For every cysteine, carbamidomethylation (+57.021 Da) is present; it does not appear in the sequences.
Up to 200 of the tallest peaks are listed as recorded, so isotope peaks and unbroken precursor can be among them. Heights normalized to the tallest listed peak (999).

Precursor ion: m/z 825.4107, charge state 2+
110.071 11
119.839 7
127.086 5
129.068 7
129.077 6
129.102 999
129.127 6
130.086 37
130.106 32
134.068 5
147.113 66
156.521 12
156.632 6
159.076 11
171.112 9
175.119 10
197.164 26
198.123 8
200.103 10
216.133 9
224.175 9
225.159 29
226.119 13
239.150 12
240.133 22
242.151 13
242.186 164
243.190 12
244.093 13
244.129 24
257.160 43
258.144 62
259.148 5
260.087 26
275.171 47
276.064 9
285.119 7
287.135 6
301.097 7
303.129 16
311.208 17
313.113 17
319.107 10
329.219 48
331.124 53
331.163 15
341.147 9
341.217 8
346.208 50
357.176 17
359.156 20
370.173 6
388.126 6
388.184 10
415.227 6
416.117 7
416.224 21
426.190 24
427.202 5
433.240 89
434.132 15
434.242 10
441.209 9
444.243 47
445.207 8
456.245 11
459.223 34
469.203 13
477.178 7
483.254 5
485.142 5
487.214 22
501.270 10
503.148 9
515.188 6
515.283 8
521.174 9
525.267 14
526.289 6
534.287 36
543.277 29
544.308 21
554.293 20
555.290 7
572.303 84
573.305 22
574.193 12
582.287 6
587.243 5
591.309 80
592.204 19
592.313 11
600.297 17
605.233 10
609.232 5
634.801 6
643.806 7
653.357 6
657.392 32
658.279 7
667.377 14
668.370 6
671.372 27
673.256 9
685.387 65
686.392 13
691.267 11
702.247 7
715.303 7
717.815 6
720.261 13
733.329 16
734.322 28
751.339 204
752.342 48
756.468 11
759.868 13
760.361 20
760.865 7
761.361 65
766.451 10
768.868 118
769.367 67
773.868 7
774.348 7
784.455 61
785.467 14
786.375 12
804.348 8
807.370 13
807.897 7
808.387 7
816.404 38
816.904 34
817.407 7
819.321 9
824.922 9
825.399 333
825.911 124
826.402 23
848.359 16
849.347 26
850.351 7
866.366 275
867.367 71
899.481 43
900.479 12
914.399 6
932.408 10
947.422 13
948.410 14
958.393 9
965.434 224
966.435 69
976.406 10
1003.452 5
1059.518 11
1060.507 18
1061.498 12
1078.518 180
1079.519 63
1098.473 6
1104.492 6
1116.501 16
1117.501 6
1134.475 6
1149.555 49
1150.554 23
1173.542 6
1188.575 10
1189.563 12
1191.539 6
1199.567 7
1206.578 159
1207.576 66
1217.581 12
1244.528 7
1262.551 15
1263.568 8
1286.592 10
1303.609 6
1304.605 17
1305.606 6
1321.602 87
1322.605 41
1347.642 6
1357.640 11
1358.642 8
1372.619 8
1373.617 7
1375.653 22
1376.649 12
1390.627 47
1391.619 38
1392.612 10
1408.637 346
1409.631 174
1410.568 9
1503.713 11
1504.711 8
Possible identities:
  LKSDGALVDCGTSAQK (prob. 0.99)
Modifications: only the fixed ones
Theoretical neutral mass: 1648.8090 Da
Precursor error: -1.3 ppm
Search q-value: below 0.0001
Protein: Sepiapterin reductase (Spr, Q64105)
Order not shown by the fragments: none
Assigned peaks:
147.113 y1+
275.171 y2+
346.208 y3+
433.240 y4+
534.287 y5+
591.309 y6+
751.339 y7+
866.366 y8+
965.434 y9+
1078.518 y10+
1149.555 y11+
1206.578 y12+
1321.602 y13+
1408.637 y14+
768.868 y15++
242.186 b2+
329.219 b3+
444.243 b4+
501.270 b5+
572.303 b6+
685.387 b7+
784.455 b8+
899.481 b9+
1059.518 b10+
1217.581 b12+
1304.605 b13+
1375.653 b14+
1503.713 b15+
129.102 y1-H2O+
130.086 y1-NH3+
257.160 y2-H2O+
258.144 y2-NH3+
415.227 y4-H2O+
733.329 y7-H2O+
848.359 y8-H2O+
849.347 y8-NH3+
947.422 y9-H2O+
948.410 y9-NH3+
1060.507 y10-H2O+
1188.575 y12-H2O+
1390.627 y14-H2O+
759.868 y15-H2O++
760.361 y15-NH3++
224.175 b2-H2O+
225.159 b2-NH3+
311.208 b3-H2O+
483.254 b5-H2O+
554.293 b6-H2O+
667.377 b7-H2O+
766.451 b8-H2O+
1199.567 b12-H2O+
1286.592 b13-H2O+
643.806 b13-H2O++
1357.640 b14-H2O+
544.308 a6+
657.392 a7+
816.404 precursor-H2O++
159.076 int GT
198.123 int KS-H2O
200.103 int AQ
216.133 int KS
242.151 int GAL
244.093 int DGA
260.087 int SDG
276.064 int DC
287.135 int SAQ
301.097 int CGT-H2O
319.107 int CGT
331.124 int SDGA
331.163 int KSD
341.217 int GALV
357.176 int DGAL
388.184 int KSDG
434.132 int DCGT
130.106 y1-H2O+ isotope
243.190 b2+ isotope
259.148 y2-NH3+ isotope
434.242 y4+ isotope
573.305 b6+ isotope
592.313 y6+ isotope
686.392 b7+ isotope
752.342 y7+ isotope
760.865 y15-NH3++ isotope
769.367 y15++ isotope
816.904 precursor-H2O++ isotope
817.407 precursor-H2O++ 2nd isotope
850.351 y8-NH3+ isotope
867.367 y8+ isotope
900.479 b9+ isotope
966.435 y9+ isotope
1079.519 y10+ isotope
1150.554 y11+ isotope
1207.576 y12+ isotope
1305.606 b13+ isotope
1322.605 y13+ isotope
1358.642 b14-H2O+ isotope
1376.649 b14+ isotope
1391.619 y14-H2O+ isotope
1392.612 y14-H2O+ 2nd isotope
1409.631 y14+ isotope
1504.711 b15+ isotope

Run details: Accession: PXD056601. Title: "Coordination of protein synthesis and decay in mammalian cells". The sample derives from Mus musculus. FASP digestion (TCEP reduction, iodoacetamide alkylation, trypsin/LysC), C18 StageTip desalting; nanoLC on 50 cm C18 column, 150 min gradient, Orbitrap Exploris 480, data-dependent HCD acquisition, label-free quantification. Protein digestion was performed with trypsin. Instrument: Orbitrap Exploris 480, HCD.